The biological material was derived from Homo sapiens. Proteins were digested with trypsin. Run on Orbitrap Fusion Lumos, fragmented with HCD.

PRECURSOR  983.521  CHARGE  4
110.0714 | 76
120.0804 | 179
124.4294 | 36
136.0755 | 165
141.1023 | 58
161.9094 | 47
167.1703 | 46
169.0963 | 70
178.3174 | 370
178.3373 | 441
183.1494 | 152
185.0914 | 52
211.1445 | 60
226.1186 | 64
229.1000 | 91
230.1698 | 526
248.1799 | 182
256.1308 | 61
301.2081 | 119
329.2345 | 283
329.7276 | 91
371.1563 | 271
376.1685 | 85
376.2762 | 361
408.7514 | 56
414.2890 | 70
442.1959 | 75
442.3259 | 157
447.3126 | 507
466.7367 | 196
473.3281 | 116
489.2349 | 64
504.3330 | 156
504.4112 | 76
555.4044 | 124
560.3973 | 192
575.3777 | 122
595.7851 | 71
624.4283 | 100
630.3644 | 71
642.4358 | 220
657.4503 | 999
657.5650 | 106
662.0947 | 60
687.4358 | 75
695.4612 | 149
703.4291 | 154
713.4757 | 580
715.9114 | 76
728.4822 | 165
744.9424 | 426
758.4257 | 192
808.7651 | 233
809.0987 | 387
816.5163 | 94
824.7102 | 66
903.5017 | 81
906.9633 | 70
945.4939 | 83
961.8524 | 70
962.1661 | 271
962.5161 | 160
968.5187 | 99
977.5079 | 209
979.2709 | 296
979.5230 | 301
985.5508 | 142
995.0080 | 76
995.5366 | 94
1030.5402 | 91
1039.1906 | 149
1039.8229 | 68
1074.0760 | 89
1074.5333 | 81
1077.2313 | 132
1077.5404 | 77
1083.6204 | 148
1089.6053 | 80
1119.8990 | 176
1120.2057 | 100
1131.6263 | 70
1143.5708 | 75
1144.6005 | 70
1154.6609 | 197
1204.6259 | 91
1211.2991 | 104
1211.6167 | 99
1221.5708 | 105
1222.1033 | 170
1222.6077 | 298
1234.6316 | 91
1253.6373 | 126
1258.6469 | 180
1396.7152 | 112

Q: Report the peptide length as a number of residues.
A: 29 residues.

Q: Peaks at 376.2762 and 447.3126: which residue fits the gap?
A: The step is 71.0364; alanine (A) has residue mass 71.0371 and matches it.

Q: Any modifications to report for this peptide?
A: Yes - a TMT 6/10/11-plex tag on the N-terminus, a TMT 6/10/11-plex tag on K20 and a TMT 6/10/11-plex tag on K29.

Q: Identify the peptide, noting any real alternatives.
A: (tmt)-ALSEQINIFFDYSGRDLEDK(tmt)EGEIQAGAK(tmt) (firm)

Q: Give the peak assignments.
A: {"120.08": "Imm-F", "136.08": "Imm-Y", "230.17": "intact tag", "301.21": "b1", "376.28": "y1", "414.29": "b2", "447.31": "y2", "473.33": "a3", "504.33": "y3", "575.38": "y4", "630.36": "b4", "703.43": "y5", "744.94": "y10++", "758.43": "b5", "808.77": "y18+++", "809.10": "y18+++ isotope", "816.52": "y6", "968.52": "b7-NH3", "977.51": "b15-NH3++", "979.27": "prec-NH3++++", "979.52": "prec-NH3++++ isotope", "985.55": "b7", "1039.19": "b23+++", "1131.63": "y9", "1222.10": "b19++", "1222.61": "b19++ isotope"}

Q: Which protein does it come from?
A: Cytoplasmic dynein 1 intermediate chain 2 (DYNC1I2, Q13409), residues 236 to 264.

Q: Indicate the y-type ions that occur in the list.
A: y1, y2, y3, y4, y5, y6, y9, y10 and y18.

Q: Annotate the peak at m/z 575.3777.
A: m/z 575.3777 is identified as y4, representing the last 4 residues (AGAK), charge 1+.